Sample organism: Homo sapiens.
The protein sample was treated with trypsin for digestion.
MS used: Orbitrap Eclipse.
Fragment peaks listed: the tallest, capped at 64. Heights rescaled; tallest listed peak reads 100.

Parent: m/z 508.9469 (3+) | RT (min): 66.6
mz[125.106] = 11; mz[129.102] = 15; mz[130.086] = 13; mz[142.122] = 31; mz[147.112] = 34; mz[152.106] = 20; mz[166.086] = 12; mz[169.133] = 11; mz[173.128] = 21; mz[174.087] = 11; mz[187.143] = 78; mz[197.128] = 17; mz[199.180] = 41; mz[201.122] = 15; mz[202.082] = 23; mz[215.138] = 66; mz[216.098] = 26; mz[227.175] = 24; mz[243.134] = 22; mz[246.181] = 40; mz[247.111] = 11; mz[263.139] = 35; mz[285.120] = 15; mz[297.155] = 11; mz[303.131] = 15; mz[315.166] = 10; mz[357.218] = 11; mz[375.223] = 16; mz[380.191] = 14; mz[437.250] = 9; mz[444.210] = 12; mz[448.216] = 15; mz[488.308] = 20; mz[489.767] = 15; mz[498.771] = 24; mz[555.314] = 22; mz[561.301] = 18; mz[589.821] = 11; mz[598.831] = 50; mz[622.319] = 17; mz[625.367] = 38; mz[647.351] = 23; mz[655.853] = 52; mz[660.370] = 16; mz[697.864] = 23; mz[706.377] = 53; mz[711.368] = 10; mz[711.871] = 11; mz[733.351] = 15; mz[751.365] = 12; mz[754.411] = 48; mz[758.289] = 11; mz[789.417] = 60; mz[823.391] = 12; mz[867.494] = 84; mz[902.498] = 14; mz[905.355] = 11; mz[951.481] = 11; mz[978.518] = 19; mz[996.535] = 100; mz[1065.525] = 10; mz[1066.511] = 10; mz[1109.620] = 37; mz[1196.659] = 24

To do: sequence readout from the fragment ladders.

The precursor at m/z 508.9469, charge 3+, has a neutral mass of 1523.819 Da.

y ions read from the C-terminal end; the starting point is water plus a proton (19.018):
y1 147.112: +128.094 = K
y2 246.181: +99.069 = V
y3 375.223: +129.042 = E
y4 488.308: +113.085 = L/I
y5 625.367: +137.059 = H
y6 754.411: +129.044 = E
y7 867.494: +113.083 = L/I
y8 996.535: +129.041 = E
y9 1109.620: +113.085 = L/I
y10 1196.659: +87.039 = S
From the final y ion to the full peptide (MH+): 328.17 = a gap of unknown composition

Reading, N- to C-terminus: [gap 328.17]SLELEHLEVK (unresolved stretches are given as masses). Each L may be isoleucine.

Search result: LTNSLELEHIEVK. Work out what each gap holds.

Gap 328.17 -> LTN (328.175)
Total: 1523.820 Da calculated, 1523.819 Da from the precursor.

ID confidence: 99%
Ion assignments:
y8: 996.535
y7: 867.494
a2: 187.143
b2: 215.138
y12 2+: 706.377
y11 2+: 655.853
y10 2+: 598.831
y6: 754.411
y2: 246.181
y5: 625.367
y9: 1109.620
y1: 147.112
TN internal: 216.098
y8 2+: 498.771
y10: 1196.659
NS internal: 202.082
y12-NH3 2+: 697.864
LE internal: 243.134
y9 2+: 555.314
SL-CO internal: 173.128
y4: 488.308
y8-H2O: 978.518
b2-H2O: 197.128
y3: 375.223
SL internal: 201.122
y8-H2O 2+: 489.767
TNS-H2O internal: 285.120
TNS internal: 303.131
y1-H2O: 129.102
LEH internal: 380.191
y1-NH3: 130.086
NSLE internal: 444.210
y10-H2O 2+: 589.821
NS-CO internal: 174.087
NSL-H2O internal: 297.155
y3-H2O: 357.218
NSL internal: 315.166